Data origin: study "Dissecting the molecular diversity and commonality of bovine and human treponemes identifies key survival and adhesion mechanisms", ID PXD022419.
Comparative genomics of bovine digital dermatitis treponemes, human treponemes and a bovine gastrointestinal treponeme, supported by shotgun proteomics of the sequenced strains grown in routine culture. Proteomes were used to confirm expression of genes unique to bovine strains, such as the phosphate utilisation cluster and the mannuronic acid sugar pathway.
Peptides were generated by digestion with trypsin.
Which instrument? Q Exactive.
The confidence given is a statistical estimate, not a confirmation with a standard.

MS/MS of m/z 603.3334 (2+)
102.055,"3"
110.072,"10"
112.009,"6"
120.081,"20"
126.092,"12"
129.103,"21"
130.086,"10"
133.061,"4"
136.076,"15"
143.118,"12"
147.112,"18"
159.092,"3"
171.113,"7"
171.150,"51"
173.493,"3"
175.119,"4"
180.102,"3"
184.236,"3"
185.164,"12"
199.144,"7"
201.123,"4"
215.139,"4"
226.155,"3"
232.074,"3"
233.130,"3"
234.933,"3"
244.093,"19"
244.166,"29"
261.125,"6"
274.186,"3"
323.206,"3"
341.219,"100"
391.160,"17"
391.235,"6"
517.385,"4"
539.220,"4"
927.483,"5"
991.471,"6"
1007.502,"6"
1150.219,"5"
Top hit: VVDQFIYPPK (probable, 90%)
Molecular formula: C59H88N12O15
Calculated mass: 1204.6492 Da
Error: +2.5 ppm
Intensity explained: 71%
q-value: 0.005
From protein: LysR family transcriptional regulator (TPE_1556, S6A434)
Matched peaks: 120.08 is Imm-F; 129.10 is y1-H2O; 130.09 is y1-NH3; 136.08 is Imm-Y; 147.11 is y1; 171.15 is a2; 199.14 is b2; 226.16 is y2-H2O; 233.13 is internal-YP-CO; 244.09 is internal-DQ; 244.17 is y2; 261.13 is internal-YP; 323.21 is y3-H2O; 341.22 is y3; 391.16 is internal-DQF